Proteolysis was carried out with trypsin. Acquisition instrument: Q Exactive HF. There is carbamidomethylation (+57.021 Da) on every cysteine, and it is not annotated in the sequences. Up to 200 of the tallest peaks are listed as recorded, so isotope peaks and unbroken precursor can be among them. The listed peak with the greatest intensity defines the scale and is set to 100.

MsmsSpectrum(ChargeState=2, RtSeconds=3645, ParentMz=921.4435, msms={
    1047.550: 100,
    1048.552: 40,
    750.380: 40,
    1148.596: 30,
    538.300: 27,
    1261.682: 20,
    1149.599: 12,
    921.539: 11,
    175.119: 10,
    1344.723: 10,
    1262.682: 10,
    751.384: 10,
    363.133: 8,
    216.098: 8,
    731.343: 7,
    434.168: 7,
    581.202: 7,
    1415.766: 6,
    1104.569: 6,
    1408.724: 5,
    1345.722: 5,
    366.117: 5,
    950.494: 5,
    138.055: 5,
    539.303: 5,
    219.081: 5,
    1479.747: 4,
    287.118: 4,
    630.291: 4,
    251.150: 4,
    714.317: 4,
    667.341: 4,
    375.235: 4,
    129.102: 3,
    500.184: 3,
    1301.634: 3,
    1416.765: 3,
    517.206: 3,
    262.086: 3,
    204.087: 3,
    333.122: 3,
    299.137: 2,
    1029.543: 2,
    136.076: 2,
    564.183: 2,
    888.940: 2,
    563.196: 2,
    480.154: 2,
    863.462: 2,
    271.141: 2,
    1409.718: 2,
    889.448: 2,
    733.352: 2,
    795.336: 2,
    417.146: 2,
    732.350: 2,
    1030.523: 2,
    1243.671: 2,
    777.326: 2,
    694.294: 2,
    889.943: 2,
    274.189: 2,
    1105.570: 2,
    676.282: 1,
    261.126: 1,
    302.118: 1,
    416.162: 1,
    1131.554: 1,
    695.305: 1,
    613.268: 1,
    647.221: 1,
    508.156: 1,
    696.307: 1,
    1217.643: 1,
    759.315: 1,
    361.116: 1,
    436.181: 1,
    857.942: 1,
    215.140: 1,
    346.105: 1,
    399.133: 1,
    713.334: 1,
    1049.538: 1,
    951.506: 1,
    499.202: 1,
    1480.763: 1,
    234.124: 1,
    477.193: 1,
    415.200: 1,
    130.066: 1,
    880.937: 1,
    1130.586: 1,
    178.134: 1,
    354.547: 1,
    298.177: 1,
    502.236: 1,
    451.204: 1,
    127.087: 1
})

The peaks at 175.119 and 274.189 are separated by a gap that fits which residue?
The spacing comes out at 99.070. That corresponds to valine (V), residue mass 99.068.

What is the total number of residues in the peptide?
Length: 16 residues.

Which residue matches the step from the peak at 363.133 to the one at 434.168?
Spacing 71.035 -> alanine (A), residue mass 71.037.

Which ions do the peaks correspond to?
136.076  Y immonium
175.119  y1
215.140  LT internal
216.098  b2
219.081  M(ox)A internal
261.126  M(ox)L internal
262.086  NM(ox) internal
274.189  y2
298.177  PSI internal
299.137  b3-CH4SO
333.122  NM(ox)A internal
346.105  b3-NH3
363.133  b3
366.117  M(ox)AM(ox) internal
375.235  y3
416.162  b4-H2O
417.146  b4-NH3
434.168  b4
517.206  b5-CH4SO
538.300  y4
539.303  y4 iso1
563.196  b5-H2O
564.183  b5-NH3
581.202  b5
630.291  b6-CH4SO
676.282  b6-H2O
694.294  b6
731.343  b7-CH4SO
732.350  b7-CH4SO iso1
733.352  y6-NH3
750.380  y6
751.384  y6 iso1
777.326  b7-H2O
795.336  b7
863.462  y7
889.448  parent-CH4SO^2+
889.943  parent-CH4SO^2+ iso1
950.494  y8
1029.543  y9-H2O
1030.523  y9-NH3
1047.550  y9
1048.552  y9 iso1
1130.586  y10-H2O
1148.596  y10
1149.599  y10 iso1
1243.671  y11-H2O
1261.682  y11
1262.682  y11 iso1
1344.723  y12-CH4SO
1345.722  y12-CH4SO iso1
1408.724  y12
1409.718  y12 iso1
1479.747  y13

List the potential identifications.
TNM(ox)AM(ox)LTPSIPDYTVR, probability 99%

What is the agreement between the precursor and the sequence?
Calculation gives m/z 921.4422, hence an error of +1.4 ppm.